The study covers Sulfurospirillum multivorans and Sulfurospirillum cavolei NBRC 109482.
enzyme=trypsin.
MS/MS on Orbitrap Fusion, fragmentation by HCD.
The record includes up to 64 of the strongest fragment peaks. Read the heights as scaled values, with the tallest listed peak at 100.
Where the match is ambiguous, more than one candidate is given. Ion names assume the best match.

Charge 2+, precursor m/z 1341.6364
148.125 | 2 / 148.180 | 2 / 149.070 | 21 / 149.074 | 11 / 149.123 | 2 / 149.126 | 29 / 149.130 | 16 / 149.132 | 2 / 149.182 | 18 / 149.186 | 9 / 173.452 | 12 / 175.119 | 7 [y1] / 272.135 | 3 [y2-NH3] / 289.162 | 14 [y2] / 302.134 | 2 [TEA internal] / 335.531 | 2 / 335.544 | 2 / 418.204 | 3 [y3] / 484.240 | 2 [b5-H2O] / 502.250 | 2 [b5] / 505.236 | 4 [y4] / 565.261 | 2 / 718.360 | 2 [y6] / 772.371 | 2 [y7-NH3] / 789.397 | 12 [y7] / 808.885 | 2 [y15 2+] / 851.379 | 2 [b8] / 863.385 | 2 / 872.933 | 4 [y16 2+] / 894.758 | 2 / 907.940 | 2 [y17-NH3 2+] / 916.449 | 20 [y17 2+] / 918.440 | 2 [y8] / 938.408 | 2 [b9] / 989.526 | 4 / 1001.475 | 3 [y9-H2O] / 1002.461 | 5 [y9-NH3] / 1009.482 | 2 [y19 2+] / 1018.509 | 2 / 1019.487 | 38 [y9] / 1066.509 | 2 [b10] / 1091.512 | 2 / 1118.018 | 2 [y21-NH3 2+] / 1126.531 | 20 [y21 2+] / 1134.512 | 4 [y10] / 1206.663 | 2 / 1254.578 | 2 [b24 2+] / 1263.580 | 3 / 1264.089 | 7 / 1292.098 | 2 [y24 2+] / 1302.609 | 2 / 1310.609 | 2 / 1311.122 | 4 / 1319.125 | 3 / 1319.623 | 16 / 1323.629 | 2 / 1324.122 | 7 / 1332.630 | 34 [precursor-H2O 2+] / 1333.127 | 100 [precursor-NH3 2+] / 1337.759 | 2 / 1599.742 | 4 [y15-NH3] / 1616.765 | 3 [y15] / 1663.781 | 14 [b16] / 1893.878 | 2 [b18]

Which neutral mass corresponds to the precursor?
Take the m/z, subtract 1.00728, multiply what remains by 2, and you get 2681.258 Da.

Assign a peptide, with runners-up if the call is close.
VTTEAYGESKPVATNDTEAGRSENR (prob. 99%)

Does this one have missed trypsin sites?
It contains 1, located after R21.

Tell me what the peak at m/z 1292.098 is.
m/z 1292.098 is assigned as y24 2+, that is, the last 24 residues (TTEAYGESKPVATNDTEAGRSENR), charge 2+.